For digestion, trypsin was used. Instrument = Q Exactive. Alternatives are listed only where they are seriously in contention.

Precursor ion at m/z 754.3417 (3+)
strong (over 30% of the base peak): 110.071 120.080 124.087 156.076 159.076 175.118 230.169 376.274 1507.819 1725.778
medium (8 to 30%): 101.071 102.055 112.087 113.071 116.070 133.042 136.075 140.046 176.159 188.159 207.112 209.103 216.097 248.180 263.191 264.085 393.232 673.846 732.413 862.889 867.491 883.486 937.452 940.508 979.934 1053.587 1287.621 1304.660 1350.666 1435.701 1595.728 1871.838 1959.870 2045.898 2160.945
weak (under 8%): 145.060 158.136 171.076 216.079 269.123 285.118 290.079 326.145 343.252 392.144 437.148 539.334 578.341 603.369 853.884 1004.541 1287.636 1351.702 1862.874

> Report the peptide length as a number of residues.
19 residues in total.

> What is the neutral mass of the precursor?
2260.003 Da, from (m/z − 1.00728) × 3.

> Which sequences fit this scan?
TGGSSFEC[Carbamidomethyl]MPNRPWFFGQR
Posterior probability: 0.99

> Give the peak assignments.
101.071 -> imm Q | 102.055 -> imm E | 112.087 -> imm R-NH3 | 120.080 -> imm F | 133.042 -> imm C(cam) | 159.076 -> b2 | 175.118 -> y1 | 216.097 -> b3 | 285.118 -> b4-H2O | 437.148 -> int. FEC[Carbamidomethyl] | 853.884 -> y13-H2O 2+ | 862.889 -> y13 2+ | 1287.636 -> y10-NH3 | 1304.660 -> y10 | 1435.701 -> y11 | 1595.728 -> y12 | 1871.838 -> y14 | 2045.898 -> y16

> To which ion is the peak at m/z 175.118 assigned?
The ion at m/z 175.118 is y1, corresponding to the last residue (R), charge 1+.

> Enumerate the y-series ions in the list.
y1, y10, y11, y12, y13, y14 and y16.

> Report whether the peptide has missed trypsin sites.
Zero.

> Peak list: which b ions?
b2 and b3.